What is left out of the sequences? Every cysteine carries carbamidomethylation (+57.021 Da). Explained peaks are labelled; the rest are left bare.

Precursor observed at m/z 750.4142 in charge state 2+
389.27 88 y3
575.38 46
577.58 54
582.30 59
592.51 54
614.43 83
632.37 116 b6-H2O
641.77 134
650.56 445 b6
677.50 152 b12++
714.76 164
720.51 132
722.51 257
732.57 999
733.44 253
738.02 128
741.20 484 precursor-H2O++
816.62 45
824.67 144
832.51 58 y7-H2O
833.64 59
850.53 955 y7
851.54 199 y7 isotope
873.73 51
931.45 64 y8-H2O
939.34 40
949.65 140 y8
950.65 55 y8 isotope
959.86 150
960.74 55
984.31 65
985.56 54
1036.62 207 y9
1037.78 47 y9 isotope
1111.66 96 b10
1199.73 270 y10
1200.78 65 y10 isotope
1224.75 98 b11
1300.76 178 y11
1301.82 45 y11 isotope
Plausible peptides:
1. AKTYSVPNHIIEK: 99%
Modifications: none
Monoisotopic mass: 1498.8144 Da
Error: -0.4 ppm
Share of listed intensity explained: 55%
Bond coverage: 8 of 12
Protein: Probable transcriptional regulatory protein NWMN_0638 (NWMN_0638, A6QEX8)

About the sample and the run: The sample was prepared from Staphylococcus aureus subsp. aureus str. Newman. The sample: strain: Newman; material: cells; medium: chemically defined medium without methionine; treatment: methionine addition after methionine deprivation; dose: 10 mM methionine. Digest: trypsin. Fragments were measured at unit resolution, so match them within 0.5 m/z.